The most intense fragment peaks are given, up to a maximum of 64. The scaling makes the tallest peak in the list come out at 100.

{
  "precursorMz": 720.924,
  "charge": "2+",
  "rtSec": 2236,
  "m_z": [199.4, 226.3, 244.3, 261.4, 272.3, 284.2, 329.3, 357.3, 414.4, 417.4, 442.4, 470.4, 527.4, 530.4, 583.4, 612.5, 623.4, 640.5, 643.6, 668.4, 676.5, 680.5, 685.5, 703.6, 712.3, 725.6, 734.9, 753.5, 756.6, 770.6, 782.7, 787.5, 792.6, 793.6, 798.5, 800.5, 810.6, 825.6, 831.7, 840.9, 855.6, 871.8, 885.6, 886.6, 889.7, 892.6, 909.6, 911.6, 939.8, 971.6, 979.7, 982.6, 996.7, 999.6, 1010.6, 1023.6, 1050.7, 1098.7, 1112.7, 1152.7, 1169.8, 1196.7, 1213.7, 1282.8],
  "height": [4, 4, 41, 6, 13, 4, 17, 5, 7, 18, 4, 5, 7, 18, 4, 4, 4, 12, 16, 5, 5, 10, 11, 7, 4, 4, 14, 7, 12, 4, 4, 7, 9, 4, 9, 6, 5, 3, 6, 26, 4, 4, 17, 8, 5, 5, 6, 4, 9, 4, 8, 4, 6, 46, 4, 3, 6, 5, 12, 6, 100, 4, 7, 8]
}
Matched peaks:
261.4	y2
417.4	y4
530.4	y5
643.6	y6
756.6	y7
885.6	y8
999.6	y9
1112.7	y10
1169.8	y11
1282.8	y12
272.3	b2
329.3	b3
442.4	b4
685.5	b6
798.5	b7
911.6	b8
982.6	y9-17
668.4	b6-17
244.3	a2
414.4	a4
770.6	a7
996.7	a9
886.6	y8 isotope
What it could be:
1) [Carbamidomethyl]-TLGINEIIIGVNK: likely, 75%
2) none of these: unlikely, 25%

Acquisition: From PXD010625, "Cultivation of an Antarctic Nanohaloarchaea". The study cultivates the Antarctic nanohaloarchaeon Candidatus Nanohaloarchaeum antarcticus and shows it depends on the haloarchaeal host Halorubrum lacusprofundi. Proteomics of an enrichment co-culture rich in the nanohaloarchaeon assessed its metabolic pathways and the very large SPEARE protein. Protein from one culture was separated by gel electrophoresis into molecular-weight slices, and each slice was analysed. Cell pellet bead-beaten in RIPA buffer; proteins separated on 3-8% Tris-acetate gel, silver-stained, sliced by size range, reduced, alkylated, trypsin-digested in gel; nanoLC-MS/MS on Orbitrap Fusion Lumos. Recorded for this sample: run type: fraction series; organism: Candidatus Nanohaloarchaeum antarcticus with Halorubrum lacusprofundi (enrichment co-culture); material: cells (whole cell protein extract); extract: SDS-PAGE gel slice, in-gel trypsin digest; fraction: gel slice 52-95 kDa. Digestion enzyme: trypsin. Instrument: Orbitrap Fusion Lumos. Expect fragment mass errors of up to 0.5 m/z.